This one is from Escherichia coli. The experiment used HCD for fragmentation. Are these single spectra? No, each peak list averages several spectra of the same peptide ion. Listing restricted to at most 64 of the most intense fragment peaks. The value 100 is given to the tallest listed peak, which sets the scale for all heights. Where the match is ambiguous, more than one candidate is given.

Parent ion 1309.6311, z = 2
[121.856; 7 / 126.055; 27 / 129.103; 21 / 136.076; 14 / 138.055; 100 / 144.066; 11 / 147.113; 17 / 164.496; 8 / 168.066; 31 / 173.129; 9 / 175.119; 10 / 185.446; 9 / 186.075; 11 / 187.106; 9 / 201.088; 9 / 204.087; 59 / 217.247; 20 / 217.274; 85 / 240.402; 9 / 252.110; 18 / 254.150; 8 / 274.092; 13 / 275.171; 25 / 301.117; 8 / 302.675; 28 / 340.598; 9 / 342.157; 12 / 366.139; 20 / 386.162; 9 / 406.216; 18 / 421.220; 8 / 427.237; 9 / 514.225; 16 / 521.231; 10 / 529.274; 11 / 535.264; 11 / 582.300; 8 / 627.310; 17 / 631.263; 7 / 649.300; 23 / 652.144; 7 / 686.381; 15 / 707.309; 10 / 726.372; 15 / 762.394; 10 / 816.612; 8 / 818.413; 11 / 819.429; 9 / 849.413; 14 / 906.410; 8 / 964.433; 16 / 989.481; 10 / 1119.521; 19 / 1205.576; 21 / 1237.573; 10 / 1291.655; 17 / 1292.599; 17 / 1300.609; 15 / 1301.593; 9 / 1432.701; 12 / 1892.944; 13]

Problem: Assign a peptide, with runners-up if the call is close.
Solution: AEGQQLVNQAM[Oxidation]GGILQDSINEMGAK (prob. 99%)

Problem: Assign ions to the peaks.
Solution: y1 = 147.11, y3 = 275.17, y4 = 406.22, y5 = 535.26, y6 = 649.30, y7 = 762.39, y8 = 849.41, y9 = 964.43, y11 = 1205.58, y14 = 1432.70, y18 = 1892.94, b2 = 201.09, b4 = 386.16, b5 = 514.23, b6 = 627.31, b7 = 726.37, b13 = 1300.61, y1-H2O = 129.10, y6-H2O = 631.26, y12-NH3 = 1301.59